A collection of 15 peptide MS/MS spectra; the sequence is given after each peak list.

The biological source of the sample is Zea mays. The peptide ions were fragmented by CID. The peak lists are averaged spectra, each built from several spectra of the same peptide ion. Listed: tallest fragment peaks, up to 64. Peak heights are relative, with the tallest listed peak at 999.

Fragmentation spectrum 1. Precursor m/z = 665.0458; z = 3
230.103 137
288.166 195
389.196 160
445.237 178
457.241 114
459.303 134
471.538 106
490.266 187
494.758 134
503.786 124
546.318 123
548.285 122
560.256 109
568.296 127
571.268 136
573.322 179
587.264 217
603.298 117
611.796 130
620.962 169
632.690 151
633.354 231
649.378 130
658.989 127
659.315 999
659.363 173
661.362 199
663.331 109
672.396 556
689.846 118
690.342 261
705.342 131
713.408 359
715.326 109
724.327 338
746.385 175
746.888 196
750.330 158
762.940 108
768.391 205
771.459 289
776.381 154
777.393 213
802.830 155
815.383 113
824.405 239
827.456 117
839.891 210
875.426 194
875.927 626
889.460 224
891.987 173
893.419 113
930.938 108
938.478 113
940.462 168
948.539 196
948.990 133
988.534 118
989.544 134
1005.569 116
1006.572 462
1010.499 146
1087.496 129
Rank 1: PLEEVHALVPHVVDVIAR (firm)
Calculated mass: 1992.1156 Da; Intensity explained: 33%; Bonds covered: 13 of 17
Annotated peaks: y6 = 672.396, y13^2+ = 713.408, y7 = 771.459, b8 = 889.460, b14^2+ = 768.391, b12^2+ = 661.362, y17^2+ = 948.539, y5 = 573.322, b8^2+ = 445.237, precursor-NH3^3+ = 659.363, y16^2+ = 891.987, b7 = 776.381, y17^3+ = 632.690, b9^2+ = 494.758, b9 iso1 = 989.544, b6 = 705.342, b5 = 568.296, b9 = 988.534, y15^2+ = 827.456, y9 = 1005.569, y14^2+ = 762.940

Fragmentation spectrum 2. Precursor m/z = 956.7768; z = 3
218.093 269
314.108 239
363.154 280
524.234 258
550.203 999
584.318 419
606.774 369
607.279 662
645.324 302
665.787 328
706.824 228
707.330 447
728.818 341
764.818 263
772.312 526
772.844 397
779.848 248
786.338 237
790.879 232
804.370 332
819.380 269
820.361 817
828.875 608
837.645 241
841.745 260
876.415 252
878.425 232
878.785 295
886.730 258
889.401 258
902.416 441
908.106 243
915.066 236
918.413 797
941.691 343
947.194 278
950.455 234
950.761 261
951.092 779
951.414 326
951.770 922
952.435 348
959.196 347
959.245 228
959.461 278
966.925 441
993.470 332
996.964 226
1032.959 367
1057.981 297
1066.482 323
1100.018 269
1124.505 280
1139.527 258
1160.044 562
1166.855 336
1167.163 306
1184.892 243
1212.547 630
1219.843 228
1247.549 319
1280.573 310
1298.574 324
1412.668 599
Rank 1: NFQC[+57.0215]PPGHYNGLASLFFNTNDDAIR (good)
Calculated mass: 2867.3086 Da; Intensity explained: 41%; Bonds covered: 7 of 24
Annotated peaks: b4 = 550.203, b15-NH3^2+ = 820.361, y8 = 918.413, precursor-NH3^3+ = 951.092, y10 = 1212.547, b15^2+ = 828.875, y12 = 1412.668, y21^2+ = 1160.044, b14^2+ = 772.312, b16^2+ = 902.416, b17-H2O^2+ = 966.925, y10^2+ = 606.774, b18^2+ = 1032.959, b13^2+ = 728.818, y7 = 804.370, precursor-NH3^3+ iso1 = 951.414, precursor-H2O^3+ = 950.761, y9-H2O^2+ = 524.234, y12^2+ = 706.824

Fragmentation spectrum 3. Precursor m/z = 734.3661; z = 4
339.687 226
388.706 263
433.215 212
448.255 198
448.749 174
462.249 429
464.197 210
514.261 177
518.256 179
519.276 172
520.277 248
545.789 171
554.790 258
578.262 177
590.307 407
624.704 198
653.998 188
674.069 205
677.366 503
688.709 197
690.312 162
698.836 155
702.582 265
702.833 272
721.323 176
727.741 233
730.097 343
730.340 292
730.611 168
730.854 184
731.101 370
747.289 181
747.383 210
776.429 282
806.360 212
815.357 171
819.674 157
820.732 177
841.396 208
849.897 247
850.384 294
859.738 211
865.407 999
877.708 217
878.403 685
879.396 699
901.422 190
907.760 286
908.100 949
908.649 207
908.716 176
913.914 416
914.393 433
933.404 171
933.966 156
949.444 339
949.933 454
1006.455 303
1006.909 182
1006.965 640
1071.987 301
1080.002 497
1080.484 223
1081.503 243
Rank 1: NVKPTHVFNAAGVTGRPNVDWC[+57.0215]ETHK (good)
Calculated mass: 2933.4355 Da; Intensity explained: 43%; Bonds covered: 11 of 25
Annotated peaks: y15^2+ = 878.403, y18^2+ iso1 = 1006.965, b6 = 677.366, y19^2+ = 1080.002, y17^2+ iso1 = 949.933, b8^2+ = 462.249, y16^2+ = 913.914, b11^2+ = 590.307, precursor-NH3^4+ = 730.097, y17^2+ = 949.444, y18^2+ = 1006.455, precursor-NH3^4+ iso1 = 730.340, y24^3+ = 907.760, b7 = 776.429, b7^2+ = 388.706, b10^2+ = 554.790, y14^2+ = 849.897, b15^2+ = 747.383, y14-NH3^2+ = 841.396, b19^3+ = 653.998, y4 = 514.261, y11^2+ = 721.323, b9^2+ = 519.276, b10-H2O^2+ = 545.789

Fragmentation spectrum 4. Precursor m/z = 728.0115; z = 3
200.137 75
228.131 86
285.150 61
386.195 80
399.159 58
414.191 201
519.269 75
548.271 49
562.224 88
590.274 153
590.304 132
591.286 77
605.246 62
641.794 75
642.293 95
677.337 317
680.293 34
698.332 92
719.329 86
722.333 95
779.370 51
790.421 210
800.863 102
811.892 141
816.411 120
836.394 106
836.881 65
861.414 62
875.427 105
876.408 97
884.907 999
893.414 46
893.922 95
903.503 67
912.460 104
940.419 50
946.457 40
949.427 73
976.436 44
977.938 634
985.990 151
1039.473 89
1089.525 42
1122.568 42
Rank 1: NLGEPAYSNFLDHTYLGDR (firm)
Calculated mass: 2181.0127 Da; Intensity explained: 54%; Bonds covered: 9 of 18
Annotated peaks: y15^2+ = 884.907, y17^2+ = 977.938, b4 = 414.191, y14^2+ = 836.394, y13^2+ = 800.863, y15-NH3^2+ = 876.408, precursor-NH3^3+ = 722.333, y12^2+ = 719.329, b2 = 228.131, a4 = 386.195, a2 = 200.137, y16^2+ = 949.427, y14^2+ iso1 = 836.881, y7 = 861.414, b3 = 285.150, y16-H2O^2+ = 940.419, y8 = 976.436, y9 = 1089.525, internal PAYSNF = 680.293

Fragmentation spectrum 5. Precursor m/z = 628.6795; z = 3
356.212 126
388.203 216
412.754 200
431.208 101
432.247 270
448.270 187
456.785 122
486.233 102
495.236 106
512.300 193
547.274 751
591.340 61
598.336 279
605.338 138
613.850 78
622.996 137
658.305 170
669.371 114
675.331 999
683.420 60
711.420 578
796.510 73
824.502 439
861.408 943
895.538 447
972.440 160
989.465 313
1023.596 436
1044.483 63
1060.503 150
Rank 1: LHHPILLAQWQDGVTR (firm)
Calculated mass: 1883.0166 Da; Intensity explained: 96%; Bonds covered: 9 of 15
Annotated peaks: y6 = 675.331, y7 = 861.408, y5 = 547.274, b6 = 711.420, b8 = 895.538, b7 = 824.502, b9 = 1023.596, y8 = 989.465, b5 = 598.336, y4 = 432.247, b3 = 388.203, b7^2+ = 412.754, b9^2+ = 512.300, b8^2+ = 448.270, y6-NH3 = 658.305, y8-NH3 = 972.440, y9 = 1060.503, b10^2+ = 605.338, precursor-NH3^3+ = 622.996, b6^2+ = 356.212, b11^2+ = 669.371, y8^2+ = 495.236, y8-H2O^2+ = 486.233, y7^2+ = 431.208, a7 = 796.510, a6 = 683.420

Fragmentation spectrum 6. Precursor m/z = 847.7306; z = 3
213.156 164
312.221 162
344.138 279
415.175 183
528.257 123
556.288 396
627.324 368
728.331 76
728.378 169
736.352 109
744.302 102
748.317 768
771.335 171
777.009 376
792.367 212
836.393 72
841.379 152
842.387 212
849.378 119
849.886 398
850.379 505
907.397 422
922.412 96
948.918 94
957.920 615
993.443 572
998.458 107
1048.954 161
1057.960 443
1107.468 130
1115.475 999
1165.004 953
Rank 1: LVVDEATN[+0.9840]DDNSVVALHPDTMER (good); else LVVDEATNDDN[+0.9840]SVVALHPDTMER (speculative)
Calculated mass: 2540.1701 Da; Intensity explained: 88%; Bonds covered: 10 of 22
Annotated peaks for the leading candidate: y20^2+ = 1115.475, y21^2+ = 1165.004, y6 = 748.317, y17^2+ = 957.920, y18^2+ = 993.443, y15^2+ iso1 = 850.379, y19^2+ = 1057.960, y16^2+ = 907.397, y15^2+ = 849.886, b5 = 556.288, y21^3+ = 777.009, b6 = 627.324, internal VDE = 344.138, y14^2+ = 792.367, internal VDEA = 415.175, b7 = 728.378, b2 = 213.156, b3 = 312.221, y19-H2O^2+ = 1048.954, y15-NH3^2+ = 841.379, y8 = 998.458, y17-H2O^2+ = 948.918

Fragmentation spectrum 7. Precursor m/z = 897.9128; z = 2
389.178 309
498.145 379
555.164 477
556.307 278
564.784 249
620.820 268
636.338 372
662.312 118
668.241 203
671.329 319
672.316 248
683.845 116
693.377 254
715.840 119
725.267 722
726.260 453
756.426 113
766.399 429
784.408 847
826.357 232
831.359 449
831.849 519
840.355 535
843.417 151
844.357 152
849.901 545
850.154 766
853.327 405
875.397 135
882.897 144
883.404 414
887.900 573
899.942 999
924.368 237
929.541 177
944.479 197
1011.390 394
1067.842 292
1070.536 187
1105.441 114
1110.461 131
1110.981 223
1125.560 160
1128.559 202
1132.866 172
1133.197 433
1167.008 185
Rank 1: LGSQGLEVSAQGLGC[+57.0215]MGM (firm)
Calculated mass: 1793.8110 Da; Intensity explained: 34%; Bonds covered: 9 of 17; Protein's organism: Zea mays
Annotated peaks: b8 = 784.408, y7 = 725.267, y5 = 555.164, y7 iso1 = 726.260, b8-H2O = 766.399, y8 = 853.327, y10 = 1011.390, y4 = 498.145, b6 = 556.307, y9 = 924.368, y6 = 668.241, b11 = 1070.536, y11 = 1110.461, a8 = 756.426

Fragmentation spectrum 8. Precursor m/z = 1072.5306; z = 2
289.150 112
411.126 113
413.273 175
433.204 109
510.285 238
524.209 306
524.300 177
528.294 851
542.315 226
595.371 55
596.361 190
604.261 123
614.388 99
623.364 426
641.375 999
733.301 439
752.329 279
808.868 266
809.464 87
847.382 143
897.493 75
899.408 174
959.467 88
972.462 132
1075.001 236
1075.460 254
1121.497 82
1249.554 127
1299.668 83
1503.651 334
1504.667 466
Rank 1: LSLVDLPASEC[+57.0215]LLEEDANR (good)
Calculated mass: 2143.0467 Da; Intensity explained: 66%; Bonds covered: 8 of 18
Annotated peaks: b6 = 641.375, b5 = 528.294, y13 iso1 = 1504.667, y6 = 733.301, b6-H2O = 623.364, y13 = 1503.651, y13^2+ = 752.329, y14^2+ = 808.868, b5-H2O = 510.285, b4 = 413.273, y17^2+ = 972.462, y5 = 604.261, y8 = 959.467, b8 = 809.464

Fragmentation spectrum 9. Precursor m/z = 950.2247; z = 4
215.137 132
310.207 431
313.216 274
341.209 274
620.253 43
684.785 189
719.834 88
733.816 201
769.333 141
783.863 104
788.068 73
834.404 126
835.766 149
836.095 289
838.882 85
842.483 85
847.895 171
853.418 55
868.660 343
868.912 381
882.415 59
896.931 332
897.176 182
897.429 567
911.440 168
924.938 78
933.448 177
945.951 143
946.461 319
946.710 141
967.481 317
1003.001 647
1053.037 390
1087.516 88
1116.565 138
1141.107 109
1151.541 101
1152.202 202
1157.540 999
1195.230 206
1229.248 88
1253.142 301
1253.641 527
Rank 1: LTIPDQQHTTSSEQQVALDAELQLWNHTFGYVK (good)
Calculated mass: 3796.8697 Da; Intensity explained: 45%; Bonds covered: 10 of 32
Annotated peaks: y30^3+ = 1157.540, y17^2+ = 1003.001, b16^2+ = 897.429, b3-H2O = 310.207, y16^2+ = 967.481, y31^3+ = 1195.230, b8 = 933.448, b15^2+ = 847.895, precursor-NH3^4+ = 945.951, y19^2+ = 1116.565, b2 = 215.137, y7-NH3 = 834.404, b14^2+ = 783.863, y9 = 1151.541, b13^2+ = 719.834, b15-H2O^2+ = 838.882, y14^2+ = 853.418

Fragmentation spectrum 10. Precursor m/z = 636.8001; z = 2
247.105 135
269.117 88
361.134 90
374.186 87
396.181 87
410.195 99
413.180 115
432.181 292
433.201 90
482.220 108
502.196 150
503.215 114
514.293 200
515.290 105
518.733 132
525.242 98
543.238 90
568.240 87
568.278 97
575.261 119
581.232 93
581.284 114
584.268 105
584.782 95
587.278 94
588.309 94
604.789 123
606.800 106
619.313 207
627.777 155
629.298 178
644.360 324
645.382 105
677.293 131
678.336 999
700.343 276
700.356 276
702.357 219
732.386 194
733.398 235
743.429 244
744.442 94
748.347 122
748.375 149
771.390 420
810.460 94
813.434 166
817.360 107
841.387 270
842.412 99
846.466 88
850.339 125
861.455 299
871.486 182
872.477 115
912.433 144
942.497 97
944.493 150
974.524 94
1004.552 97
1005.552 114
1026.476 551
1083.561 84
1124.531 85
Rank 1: M[+15.9949]VNAYPVYGDK (firm)
Calculated mass: 1271.5856 Da; Intensity explained: 28%; Bonds covered: 6 of 10
Annotated peaks: y6 = 678.336, y9 = 1026.476, b4 = 432.181, y7 = 841.387, precursor-H2O^2+ = 627.777, y8 = 912.433, b2 = 247.105, precursor-CH4SO^2+ = 604.789, y5 = 581.284, y4 = 482.220

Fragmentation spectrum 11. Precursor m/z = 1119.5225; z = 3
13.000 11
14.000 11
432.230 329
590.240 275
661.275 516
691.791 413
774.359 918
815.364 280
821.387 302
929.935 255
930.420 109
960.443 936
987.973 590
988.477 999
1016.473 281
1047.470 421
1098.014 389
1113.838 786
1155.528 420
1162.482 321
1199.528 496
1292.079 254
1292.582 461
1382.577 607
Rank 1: MVTEEALPTYHAALNSFVGYDSPSSADAWAR (good)
Calculated mass: 3355.5456 Da; Intensity explained: 91%; Bonds covered: 10 of 30
Annotated peaks: b18^2+ iso1 = 988.477, y9 = 960.443, b7 = 774.359, precursor-NH3^3+ = 1113.838, y13 = 1382.577, b18^2+ = 987.973, b6 = 661.275, y24^2+ iso1 = 1292.582, y10 = 1047.470, b21^2+ = 1155.528, y13^2+ = 691.791, b20^2+ = 1098.014, y3 = 432.230, y11 = 1162.482, b15^2+ = 821.387, b19^2+ = 1016.473, b5 = 590.240, b17-NH3^2+ = 929.935, y24^2+ = 1292.079

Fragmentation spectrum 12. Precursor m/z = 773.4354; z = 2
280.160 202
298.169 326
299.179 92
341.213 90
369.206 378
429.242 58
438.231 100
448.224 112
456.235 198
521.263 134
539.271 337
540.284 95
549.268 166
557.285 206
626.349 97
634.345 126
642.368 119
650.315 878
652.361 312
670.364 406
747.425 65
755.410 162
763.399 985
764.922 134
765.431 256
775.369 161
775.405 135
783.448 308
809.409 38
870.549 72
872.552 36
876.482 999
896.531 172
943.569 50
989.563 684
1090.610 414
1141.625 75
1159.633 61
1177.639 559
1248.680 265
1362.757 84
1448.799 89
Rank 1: PSLASTLLITTWSR (firm)
Calculated mass: 1544.8562 Da; Intensity explained: 84%; Bonds covered: 10 of 13
Annotated peaks: y7 = 876.482, y6 = 763.399, y5 = 650.315, y8 = 989.563, y10 = 1177.639, y9 = 1090.610, b7 = 670.364, b4 = 369.206, b6-H2O = 539.271, b3 = 298.169, b7-H2O = 652.361, b8 = 783.448, y11 = 1248.680, b8-H2O = 765.431, b6 = 557.285, b3-H2O = 280.160, b5 = 456.235, b9 = 896.531, y4 = 549.268, a7 = 642.368, y3 = 448.224, b5-H2O = 438.231, a4 = 341.213, y13 = 1448.799, y10-H2O = 1159.633

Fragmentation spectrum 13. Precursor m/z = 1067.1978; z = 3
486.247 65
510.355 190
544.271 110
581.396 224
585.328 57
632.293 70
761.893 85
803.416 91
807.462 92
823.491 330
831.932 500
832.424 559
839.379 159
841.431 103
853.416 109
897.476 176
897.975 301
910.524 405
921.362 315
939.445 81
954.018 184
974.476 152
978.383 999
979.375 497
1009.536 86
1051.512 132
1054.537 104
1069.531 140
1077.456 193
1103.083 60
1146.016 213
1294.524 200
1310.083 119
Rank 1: LLAVLAGNASPSAEDLTGILESVGC[+57.0215]EVDNER (good)
Calculated mass: 3198.5714 Da; Intensity explained: 49%; Bonds covered: 9 of 30
Annotated peaks: y8 = 978.383, y8 iso1 = 979.375, b10 = 910.524, b9 = 823.491, y7 = 921.362, b6 = 581.396, y9 = 1077.456, b5 = 510.355, y15^2+ = 839.379, y25^2+ = 1310.083, y5 = 632.293

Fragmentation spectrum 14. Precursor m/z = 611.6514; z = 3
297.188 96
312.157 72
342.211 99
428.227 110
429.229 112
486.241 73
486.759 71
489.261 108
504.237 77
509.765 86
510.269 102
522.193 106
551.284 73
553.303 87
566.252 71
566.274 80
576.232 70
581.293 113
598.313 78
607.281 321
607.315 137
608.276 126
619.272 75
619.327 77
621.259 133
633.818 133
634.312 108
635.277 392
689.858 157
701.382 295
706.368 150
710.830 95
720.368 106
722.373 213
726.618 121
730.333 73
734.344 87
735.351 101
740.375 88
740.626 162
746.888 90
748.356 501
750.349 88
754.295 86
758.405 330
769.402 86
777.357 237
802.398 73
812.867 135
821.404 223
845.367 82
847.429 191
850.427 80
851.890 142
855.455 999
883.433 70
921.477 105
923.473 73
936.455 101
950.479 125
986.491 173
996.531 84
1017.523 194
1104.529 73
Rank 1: MQFDLIVMPGGLQGAQK (good)
Calculated mass: 1831.9325 Da; Intensity explained: 42%; Bonds covered: 7 of 16
Annotated peaks: y9 = 855.455, b6 = 748.356, b5 = 635.277, y8 = 758.405, a5 = 607.281, y7 = 701.382, b7 = 847.429, y10 = 986.491, a5 iso1 = 608.276, y9^2+ = 428.227, internal FDLI = 489.261, b4 = 522.193, a6 = 720.368, internal QFDL = 504.237

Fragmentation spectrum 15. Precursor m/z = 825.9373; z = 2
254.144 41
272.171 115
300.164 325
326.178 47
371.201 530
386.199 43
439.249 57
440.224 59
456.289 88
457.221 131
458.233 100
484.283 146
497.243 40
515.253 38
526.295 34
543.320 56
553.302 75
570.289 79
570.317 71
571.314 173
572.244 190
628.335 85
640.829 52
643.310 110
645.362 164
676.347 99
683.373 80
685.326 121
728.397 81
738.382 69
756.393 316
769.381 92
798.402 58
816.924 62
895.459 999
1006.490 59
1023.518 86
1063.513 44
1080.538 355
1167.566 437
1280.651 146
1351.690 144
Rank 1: LWALSGQPLLDMIGH (firm)
Calculated mass: 1649.8599 Da; Intensity explained: 91%; Bonds covered: 12 of 14
Annotated peaks: y8 = 895.459, b3 = 371.201, y11 = 1167.566, y10 = 1080.538, b2 = 300.164, b7 = 756.393, y5 = 572.244, b5 = 571.314, b4 = 484.283, y12 = 1280.651, y13 = 1351.690, y4 = 457.221, y6 = 685.326, a2 = 272.171, internal WALS = 458.233, y13^2+ = 676.347, y14^2+ = 769.381, a4 = 456.289, y9 = 1023.518, b6 = 628.335, a7 = 728.397, internal PLLDMI = 683.373, internal PLLDM = 570.289, b5-H2O = 553.302, b7-H2O = 738.382, precursor-H2O^2+ = 816.924, y9-NH3 = 1006.490, y7 = 798.402, internal PLLD = 439.249, a5 = 543.320, y12^2+ = 640.829, y3 = 326.178, y10-NH3 = 1063.513, internal LSGQ = 386.199